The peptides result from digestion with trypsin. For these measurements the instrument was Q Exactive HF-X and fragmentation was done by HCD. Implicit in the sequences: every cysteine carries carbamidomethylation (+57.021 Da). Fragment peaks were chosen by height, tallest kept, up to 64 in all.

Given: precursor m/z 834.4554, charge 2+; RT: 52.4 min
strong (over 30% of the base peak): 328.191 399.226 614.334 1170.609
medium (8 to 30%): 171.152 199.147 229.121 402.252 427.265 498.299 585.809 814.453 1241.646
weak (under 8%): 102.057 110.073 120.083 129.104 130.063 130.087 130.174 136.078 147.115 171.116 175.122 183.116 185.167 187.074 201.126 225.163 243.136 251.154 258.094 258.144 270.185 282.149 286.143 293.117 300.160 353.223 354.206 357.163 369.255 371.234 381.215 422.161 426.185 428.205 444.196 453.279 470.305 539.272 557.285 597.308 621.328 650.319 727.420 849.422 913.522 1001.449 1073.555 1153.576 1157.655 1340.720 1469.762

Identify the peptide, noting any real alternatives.
VVEVAPCVSIPDNLR (confidence 99%)

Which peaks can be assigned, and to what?
175.122 [y1], 402.252 [y3], 614.334 [y5], 727.420 [y6], 814.453 [y7], 913.522 [y8], 1073.555 [y9], 1170.609 [y10], 585.809 [y10(2+)], 1241.646 [y11], 621.328 [y11(2+)], 1340.720 [y12], 1469.762 [y13], 199.147 [b2], 328.191 [b3], 427.265 [b4], 498.299 [b5], 597.308 [y5-NH3], 1153.576 [y10-NH3], 171.152 [a2], 470.305 [a5], 171.116 [internal-VA], 183.116 [internal-SI-H2O], 201.126 [internal-SI], 229.121 [internal-VE], 258.094 [internal-PC], 282.149 [internal-EVA-H2O], 300.160 [internal-EVA], 357.163 [internal-PCV], 428.205 [internal-VAPC], 444.196 [internal-PCVS], 557.285 [internal-PCVSI], 102.057 [imm E]

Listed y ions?
y1, y3, y5, y6, y7, y8, y9, y10, y11, y12 and y13.

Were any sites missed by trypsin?
None.

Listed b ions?
b2, b3, b4 and b5.